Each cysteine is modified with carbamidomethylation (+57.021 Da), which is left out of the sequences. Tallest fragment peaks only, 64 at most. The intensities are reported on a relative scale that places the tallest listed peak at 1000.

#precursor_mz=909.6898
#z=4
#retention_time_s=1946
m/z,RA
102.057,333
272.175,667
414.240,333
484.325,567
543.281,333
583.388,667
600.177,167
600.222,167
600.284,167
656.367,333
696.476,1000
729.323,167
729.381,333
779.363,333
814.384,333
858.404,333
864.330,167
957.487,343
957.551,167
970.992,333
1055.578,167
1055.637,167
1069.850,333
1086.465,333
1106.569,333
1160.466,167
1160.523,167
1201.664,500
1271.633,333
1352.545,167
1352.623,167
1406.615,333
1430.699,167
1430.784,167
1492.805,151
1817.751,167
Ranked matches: {"LEGKVESDVAQDGPMAINCEYGAFDNELVVLPR": "90%"}
Modifications: only the fixed ones | Chemical formula: C157H247N41O54S2 | Calculated monoisotopic mass: 3634.7283 Da | Intensity explained: 50% | Backbone bonds with an ion: 11 of 32 | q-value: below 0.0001
Peak labels:
| m/z | ion |
|---|---|
| 102.057 | Imm-E |
| 272.175 | y(2) |
| 484.325 | y(4) |
| 583.388 | y(5) |
| 656.367 | b(6) |
| 696.476 | y(6) |
| 814.384 | b(16)++ |
| 858.404 | b(8) |
| 957.487 | b(9) |
| 1201.664 | y(10) |
| 1271.633 | b(12) |
| 1492.805 | y(13) |

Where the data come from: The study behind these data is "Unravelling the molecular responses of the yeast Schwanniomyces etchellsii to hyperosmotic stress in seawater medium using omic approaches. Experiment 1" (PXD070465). Experimental condition: organism: Schwanniomyces etchellsii; strain: CECT 11406; material: yeast cells. The protease used was trypsin. Mass spectrometer used: TripleTOF 6600+.